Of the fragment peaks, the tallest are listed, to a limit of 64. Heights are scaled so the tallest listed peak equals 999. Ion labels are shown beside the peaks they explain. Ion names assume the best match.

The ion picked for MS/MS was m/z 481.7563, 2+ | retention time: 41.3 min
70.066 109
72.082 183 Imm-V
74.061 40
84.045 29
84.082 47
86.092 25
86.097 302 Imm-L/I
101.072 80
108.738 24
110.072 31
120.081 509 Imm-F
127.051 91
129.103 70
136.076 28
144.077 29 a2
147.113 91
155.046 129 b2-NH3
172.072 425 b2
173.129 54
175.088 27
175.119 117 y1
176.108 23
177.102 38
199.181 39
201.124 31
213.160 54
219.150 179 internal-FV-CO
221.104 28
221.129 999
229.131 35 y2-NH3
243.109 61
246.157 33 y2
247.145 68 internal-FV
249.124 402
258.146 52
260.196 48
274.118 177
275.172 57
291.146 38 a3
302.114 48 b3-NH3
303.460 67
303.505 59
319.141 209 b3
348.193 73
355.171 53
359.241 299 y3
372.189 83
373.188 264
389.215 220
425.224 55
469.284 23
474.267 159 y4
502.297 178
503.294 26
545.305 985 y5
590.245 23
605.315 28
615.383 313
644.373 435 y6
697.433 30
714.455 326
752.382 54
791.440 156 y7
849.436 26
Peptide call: GNFVADIAR
Match probability: 0.99
Competing matches: none
Calculated monoisotopic mass: 961.4981 Da; Matched intensity: 48%; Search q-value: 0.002; Source protein: Proteasome subunit alpha type-3 (Prosalpha7, Q9V5C6); Species: Drosophila melanogaster; Neutral mass: 961.498 Da

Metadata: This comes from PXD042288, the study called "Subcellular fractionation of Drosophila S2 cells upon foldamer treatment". The sample material stems from Drosophila melanogaster. The sample: material: cultured cells; medium: Schneider's Drosophila medium; time: 48 h. Proteins were subjected to digestion with trypsin. These are HCD spectra acquired on Q Exactive HF.